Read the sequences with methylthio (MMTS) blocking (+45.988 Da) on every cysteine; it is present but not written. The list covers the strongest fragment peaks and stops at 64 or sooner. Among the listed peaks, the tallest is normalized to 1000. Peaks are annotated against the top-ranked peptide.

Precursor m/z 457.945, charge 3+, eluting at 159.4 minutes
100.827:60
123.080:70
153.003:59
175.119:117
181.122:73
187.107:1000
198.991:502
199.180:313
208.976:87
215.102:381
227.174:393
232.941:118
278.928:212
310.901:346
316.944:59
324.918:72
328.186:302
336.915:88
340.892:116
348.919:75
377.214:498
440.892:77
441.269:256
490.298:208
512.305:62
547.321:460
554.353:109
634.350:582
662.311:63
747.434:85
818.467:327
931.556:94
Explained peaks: 175.119 (y1); 377.214 (y3); 490.298 (y4); 547.321 (y5); 634.350 (y6); 747.434 (y7); 818.467 (y8); 931.556 (y9); 215.102 (b2); 328.186 (b3); 441.269 (b4); 554.353 (b5); 187.107 (a2); 199.180 (LL-CO internal); 227.174 (LL internal)
Peptide: DVLLIALSGITTR
Posterior probability: 99%
Source protein: Multifunctional tryptophan biosynthesis protein (TRP3, P00937) | Precursor neutral mass: 1370.813 Da

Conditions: Sample from Saccharomyces cerevisiae. Experimental condition: material: whole cell lysate, affinity pulldown eluate; medium: YPD; time: mid-exponential phase. Cleavage enzyme: trypsin. The measurements were made on Q Exactive.